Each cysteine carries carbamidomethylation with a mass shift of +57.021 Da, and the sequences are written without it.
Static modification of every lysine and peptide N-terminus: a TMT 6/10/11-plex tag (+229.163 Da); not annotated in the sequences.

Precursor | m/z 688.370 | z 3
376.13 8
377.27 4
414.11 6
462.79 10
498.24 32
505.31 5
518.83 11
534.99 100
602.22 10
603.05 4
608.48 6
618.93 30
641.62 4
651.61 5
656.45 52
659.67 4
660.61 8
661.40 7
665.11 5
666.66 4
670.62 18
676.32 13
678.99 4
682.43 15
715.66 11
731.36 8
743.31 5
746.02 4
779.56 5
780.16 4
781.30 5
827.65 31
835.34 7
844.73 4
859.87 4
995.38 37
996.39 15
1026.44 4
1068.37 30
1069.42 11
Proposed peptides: {"QMLPQPAPPQLSQADGR": "90%"}
Modifications: only the fixed ones; Chemical formula: C86[13C]4H148N25[15N]O27S; Monoisotopic mass: 2062.0832 Da; Share of listed intensity explained: 54%; Cleavages seen: 5 of 16; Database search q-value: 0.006; Protein match: Tau-tubulin kinase 1 (Ttbk1, Q6PCN3); Species: Mus musculus; Observed mass: 2062.088 Da
Annotated peaks:
376.13 8 (none)
377.27 4 (none)
414.11 6 (none)
462.79 10 (b6++)
498.24 32 (b7++)
505.31 5 (none)
518.83 11 (none)
534.99 100 (y10++)
602.22 10 (b3)
603.05 4 (b3 M+1)
608.48 6 (none)
618.93 30 (y12++)
641.62 4 (none)
651.61 5 (none)
656.45 52 (none)
659.67 4 (none)
660.61 8 (none)
661.40 7 (none)
665.11 5 (none)
666.66 4 (none)
670.62 18 (none)
676.32 13 (none)
678.99 4 (none)
682.43 15 (none)
715.66 11 (b11++)
731.36 8 (y14++)
743.31 5 (none)
746.02 4 (none)
779.56 5 (none)
780.16 4 (none)
781.30 5 (none)
827.65 31 (none)
835.34 7 (none)
844.73 4 (none)
859.87 4 (none)
995.38 37 (b7)
996.39 15 (b7 M+1)
1026.44 4 (none)
1068.37 30 (y10)
1069.42 11 (y10 M+1)

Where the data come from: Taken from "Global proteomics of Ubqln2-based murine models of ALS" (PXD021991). Species listed for the study: Homo sapiens and Mus musculus. Recorded for this sample: material: hippocampus; tmt channels: Ubqln2 knockout and wild type littermates mixed; method: TMT10-plex SPS-MS3, Orbitrap Fusion; fraction: 7. Enzymatic digestion was performed using trypsin. The method of fragmentation was CID. Expect fragment mass errors of up to 0.5 m/z.